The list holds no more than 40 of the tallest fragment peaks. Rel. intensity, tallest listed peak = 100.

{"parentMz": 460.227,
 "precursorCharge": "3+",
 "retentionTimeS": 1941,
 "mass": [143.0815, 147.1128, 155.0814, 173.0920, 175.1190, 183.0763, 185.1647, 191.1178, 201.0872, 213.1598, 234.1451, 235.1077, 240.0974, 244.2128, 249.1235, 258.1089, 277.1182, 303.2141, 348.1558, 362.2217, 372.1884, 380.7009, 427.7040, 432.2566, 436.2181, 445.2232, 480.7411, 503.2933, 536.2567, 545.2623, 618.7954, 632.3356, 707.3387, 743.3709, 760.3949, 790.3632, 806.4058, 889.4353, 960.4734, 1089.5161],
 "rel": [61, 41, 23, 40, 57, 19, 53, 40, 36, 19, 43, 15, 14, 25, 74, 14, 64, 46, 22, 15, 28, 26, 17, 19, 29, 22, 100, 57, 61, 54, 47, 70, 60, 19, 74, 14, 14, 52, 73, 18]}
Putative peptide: AAFEAEQEAEKR (99%)
Calculated monoisotopic mass: 1377.6525 Da
Matched intensity: 76%
Protein match: Uncharacterized protein (EHI_092080, C4LUX3)
Taxon: Entamoeba histolytica
Precursor neutral mass: 1377.659 Da
Residues whose order the peaks leave open: none
What each peak is: b2 = 143.0815; int EA-CO = 173.0920; y1 = 175.1190; int EA-H2O = 183.0763; int EA = 201.0872; int EQ-H2O = 240.0974; int FE-CO = 249.1235; int EQ = 258.1089; int FE = 277.1182; y2 = 303.2141; int AFE = 348.1558; y6-NH3++ = 372.1884; y6++ = 380.7009; y3 = 432.2566; y7-H2O++ = 436.2181; y7++ = 445.2232; y8++ = 480.7411; y4 = 503.2933; y9-H2O++ = 536.2567; y9++ = 545.2623; y10++ = 618.7954; y5 = 632.3356; y6-NH3 = 743.3709; y6 = 760.3949; y7 = 889.4353; y8 = 960.4734; y9 = 1089.5161

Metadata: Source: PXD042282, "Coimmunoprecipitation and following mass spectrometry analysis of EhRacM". Derived from Entamoeba histolytica HM-1:IMSS. Experimental condition: strain: HM-1:IMSS; material: trophozoites; genotype: empty vector (pEhEx-HA mock); treatment: DSP crosslinking; medium: BIS medium; extract: anti-HA co-immunoprecipitation eluate. Digestion of the proteins employed trypsin. MS used: Orbitrap Fusion Lumos.